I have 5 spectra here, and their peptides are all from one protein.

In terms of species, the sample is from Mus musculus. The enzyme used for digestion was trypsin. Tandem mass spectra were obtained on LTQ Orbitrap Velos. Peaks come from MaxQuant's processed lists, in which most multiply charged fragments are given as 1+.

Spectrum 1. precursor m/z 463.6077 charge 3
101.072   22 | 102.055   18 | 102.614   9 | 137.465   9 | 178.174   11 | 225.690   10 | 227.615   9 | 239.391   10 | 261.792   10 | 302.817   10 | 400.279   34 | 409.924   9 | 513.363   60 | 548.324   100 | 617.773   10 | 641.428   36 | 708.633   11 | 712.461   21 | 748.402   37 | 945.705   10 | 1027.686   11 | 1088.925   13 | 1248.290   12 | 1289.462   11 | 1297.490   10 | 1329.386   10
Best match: [+229.1629]-LGIQAEPLYR (prob. 98%)
Interpreted peaks:
101.07: imm Q
102.06: imm E
400.28: b2
513.36: b3
548.32: y4
641.43: b4
712.46: b5
748.40: y6

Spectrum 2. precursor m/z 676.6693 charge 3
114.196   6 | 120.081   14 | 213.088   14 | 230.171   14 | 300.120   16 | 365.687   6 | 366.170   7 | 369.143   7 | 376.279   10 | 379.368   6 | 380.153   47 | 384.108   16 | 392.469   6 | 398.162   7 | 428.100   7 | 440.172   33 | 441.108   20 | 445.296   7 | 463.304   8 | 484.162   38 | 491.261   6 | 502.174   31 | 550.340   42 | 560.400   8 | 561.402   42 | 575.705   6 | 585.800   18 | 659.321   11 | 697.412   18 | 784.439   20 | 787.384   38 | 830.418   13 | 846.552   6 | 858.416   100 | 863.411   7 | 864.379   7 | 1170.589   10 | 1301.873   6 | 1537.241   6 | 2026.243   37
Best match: [+229.1629]-EGEGGAGAPDSSSFSSK[+229.1629] (prob. 99%)
Interpreted peaks:
120.08: imm F
213.09: int(PD)
230.17: whole tag
300.12: int(PDS)
376.28: y1
445.30: y2-18
463.30: y2
550.34: y3
585.80: y9^2
659.32: b5
697.41: y4
784.44: y5
787.38: b7
830.42: a8
858.42: b8
1170.59: y9

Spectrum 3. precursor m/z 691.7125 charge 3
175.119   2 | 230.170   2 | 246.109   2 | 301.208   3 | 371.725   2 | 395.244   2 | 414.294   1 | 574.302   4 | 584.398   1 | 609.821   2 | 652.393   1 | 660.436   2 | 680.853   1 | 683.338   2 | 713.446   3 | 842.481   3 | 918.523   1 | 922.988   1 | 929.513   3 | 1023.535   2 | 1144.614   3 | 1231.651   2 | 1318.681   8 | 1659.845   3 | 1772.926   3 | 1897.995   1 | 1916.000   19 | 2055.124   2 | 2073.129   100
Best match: [+229.1629]-ALGLEESPEEEGK[+229.1629]AR (prob. 99%)
Interpreted peaks:
175.12: y1
230.17: whole tag
301.21: b1
395.24: y5^2
414.29: b2
584.40: b4
660.44: y4
680.85: y10^2
713.45: b5
842.48: b6
918.52: y6
929.51: b7
1144.61: y8
1231.65: y9
1659.85: y13
1772.93: y14
2073.13: p

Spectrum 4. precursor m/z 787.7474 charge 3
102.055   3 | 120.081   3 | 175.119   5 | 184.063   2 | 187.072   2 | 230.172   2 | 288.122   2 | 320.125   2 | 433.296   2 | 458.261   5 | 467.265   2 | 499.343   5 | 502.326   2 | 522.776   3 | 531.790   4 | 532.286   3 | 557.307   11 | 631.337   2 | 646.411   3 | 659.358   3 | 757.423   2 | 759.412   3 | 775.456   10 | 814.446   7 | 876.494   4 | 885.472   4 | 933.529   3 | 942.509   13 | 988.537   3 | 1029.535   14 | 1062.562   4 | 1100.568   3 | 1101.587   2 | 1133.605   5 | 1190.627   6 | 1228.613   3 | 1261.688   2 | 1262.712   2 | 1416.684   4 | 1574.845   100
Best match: [+229.1629]-AVVFETGEAGAASGAGSLPGEVR (prob. 99%)
Interpreted peaks:
102.06: imm E
120.08: imm F
175.12: y1
187.07: int(GE)
230.17: whole tag
499.34: b3
557.31: y5
646.41: b4
757.42: y7
775.46: b5
814.45: y8
876.49: b6
885.47: y9
933.53: b7
942.51: y10
1029.54: y11
1062.56: b8
1100.57: y12
1133.61: b9
1190.63: b10
1228.61: y14

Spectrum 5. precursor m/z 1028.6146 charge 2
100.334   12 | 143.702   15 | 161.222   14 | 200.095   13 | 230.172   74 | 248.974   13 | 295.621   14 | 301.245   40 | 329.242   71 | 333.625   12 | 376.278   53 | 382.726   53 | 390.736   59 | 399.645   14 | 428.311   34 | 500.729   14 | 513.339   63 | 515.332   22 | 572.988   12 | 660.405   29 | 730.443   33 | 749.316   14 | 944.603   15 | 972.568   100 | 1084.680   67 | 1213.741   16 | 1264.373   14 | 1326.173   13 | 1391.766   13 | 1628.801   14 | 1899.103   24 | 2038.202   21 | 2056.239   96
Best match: [+229.1629]-VVSNTIEPLTLFHK[+229.1629] (prob. 99%)
Interpreted peaks:
230.17: whole tag
301.25: a1
329.24: b1
376.28: y1
428.31: b2
513.34: y2
660.41: y3
730.44: b5
972.57: b7
1084.68: y7
1213.74: y8
2056.24: p

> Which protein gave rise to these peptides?
Microtubule-associated protein 1A (Map1a, Q9QYR6).